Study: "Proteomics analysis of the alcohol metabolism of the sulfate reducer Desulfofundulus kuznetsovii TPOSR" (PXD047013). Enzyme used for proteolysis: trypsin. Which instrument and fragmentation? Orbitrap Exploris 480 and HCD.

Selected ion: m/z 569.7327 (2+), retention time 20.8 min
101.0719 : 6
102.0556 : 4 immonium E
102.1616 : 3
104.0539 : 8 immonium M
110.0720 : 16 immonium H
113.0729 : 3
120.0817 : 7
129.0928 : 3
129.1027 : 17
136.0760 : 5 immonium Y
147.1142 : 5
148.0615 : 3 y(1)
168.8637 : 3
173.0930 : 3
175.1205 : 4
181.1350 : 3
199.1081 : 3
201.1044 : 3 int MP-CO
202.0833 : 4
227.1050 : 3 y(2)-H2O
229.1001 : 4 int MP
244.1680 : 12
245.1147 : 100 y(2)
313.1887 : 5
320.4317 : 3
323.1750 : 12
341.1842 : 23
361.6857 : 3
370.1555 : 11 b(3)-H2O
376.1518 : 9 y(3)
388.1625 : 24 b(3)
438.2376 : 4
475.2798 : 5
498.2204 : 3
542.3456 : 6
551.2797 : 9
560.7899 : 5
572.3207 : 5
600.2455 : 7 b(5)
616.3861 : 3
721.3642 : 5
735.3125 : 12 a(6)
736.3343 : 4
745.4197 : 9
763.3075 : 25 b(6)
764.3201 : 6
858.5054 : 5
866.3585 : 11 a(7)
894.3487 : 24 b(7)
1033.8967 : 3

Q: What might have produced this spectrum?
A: SYHPDYMPE (99%)

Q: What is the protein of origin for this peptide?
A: Succinate dehydrogenase / fumarate reductase flavoprotein subunit (SAMN02745219_03089, A0A1M6L904, Desulfofundulus thermosubterraneus), residues 39 to 47.